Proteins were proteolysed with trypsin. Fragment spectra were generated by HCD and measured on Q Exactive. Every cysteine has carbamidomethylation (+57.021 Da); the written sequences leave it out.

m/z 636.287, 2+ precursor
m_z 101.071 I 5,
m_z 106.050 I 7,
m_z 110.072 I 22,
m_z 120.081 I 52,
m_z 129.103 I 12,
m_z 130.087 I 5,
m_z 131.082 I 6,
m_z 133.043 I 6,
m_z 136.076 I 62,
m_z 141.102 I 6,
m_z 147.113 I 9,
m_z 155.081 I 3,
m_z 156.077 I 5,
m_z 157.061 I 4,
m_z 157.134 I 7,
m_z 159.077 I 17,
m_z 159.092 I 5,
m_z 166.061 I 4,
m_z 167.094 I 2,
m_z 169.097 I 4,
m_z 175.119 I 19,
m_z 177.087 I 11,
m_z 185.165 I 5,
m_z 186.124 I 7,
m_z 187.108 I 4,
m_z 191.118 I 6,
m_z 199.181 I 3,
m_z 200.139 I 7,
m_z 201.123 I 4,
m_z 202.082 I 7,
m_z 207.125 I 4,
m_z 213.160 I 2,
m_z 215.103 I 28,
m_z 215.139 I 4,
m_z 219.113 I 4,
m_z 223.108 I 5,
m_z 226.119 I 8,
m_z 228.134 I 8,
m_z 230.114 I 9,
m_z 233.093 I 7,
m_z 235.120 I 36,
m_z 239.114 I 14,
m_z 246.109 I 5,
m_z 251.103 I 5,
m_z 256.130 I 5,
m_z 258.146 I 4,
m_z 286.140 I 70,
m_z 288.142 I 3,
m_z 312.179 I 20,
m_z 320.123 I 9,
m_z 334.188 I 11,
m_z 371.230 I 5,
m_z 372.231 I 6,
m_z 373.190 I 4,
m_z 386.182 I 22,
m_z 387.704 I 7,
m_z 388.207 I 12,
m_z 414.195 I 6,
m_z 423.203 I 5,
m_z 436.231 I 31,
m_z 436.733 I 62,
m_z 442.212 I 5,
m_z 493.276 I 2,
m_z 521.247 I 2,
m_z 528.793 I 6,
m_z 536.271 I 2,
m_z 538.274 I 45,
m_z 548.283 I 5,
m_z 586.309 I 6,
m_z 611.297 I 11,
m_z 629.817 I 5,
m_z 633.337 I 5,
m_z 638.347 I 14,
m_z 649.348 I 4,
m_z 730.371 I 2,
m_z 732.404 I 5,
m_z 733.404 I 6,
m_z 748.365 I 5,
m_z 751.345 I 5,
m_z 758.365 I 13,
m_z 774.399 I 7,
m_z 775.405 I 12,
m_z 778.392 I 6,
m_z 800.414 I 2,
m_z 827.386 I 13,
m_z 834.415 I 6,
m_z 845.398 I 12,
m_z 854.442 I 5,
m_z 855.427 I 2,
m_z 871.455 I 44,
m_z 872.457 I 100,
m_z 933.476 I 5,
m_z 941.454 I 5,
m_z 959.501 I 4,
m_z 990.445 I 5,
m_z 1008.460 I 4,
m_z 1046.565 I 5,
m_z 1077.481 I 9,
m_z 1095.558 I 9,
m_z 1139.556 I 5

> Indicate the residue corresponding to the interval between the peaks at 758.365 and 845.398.
Gap: 87.033 | Match: serine (S) | Residue mass: 87.032

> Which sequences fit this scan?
{"THFPQFSYSAS": "99%"}

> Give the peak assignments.
101.07 immonium Q | 106.05 y1 | 110.07 immonium H | 120.08 immonium F | 136.08 immonium Y | 159.08 y2-H2O | 177.09 y2 | 239.11 b2 | 246.11 y3-H2O | 373.19 internal-FPQ | 386.18 b3 | 414.20 b7-H2O++ | 423.20 b7++ | 611.30 b5 | 730.37 a6 | 758.37 b6 | 827.39 b7-H2O | 845.40 b7 | 990.45 b8-H2O | 1008.46 b8 | 1077.48 b9-H2O

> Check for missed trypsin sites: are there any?
None present.

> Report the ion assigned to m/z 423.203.
Peak m/z 423.203 -> b7++: the first 7 residues (THFPQFS), charge 2+.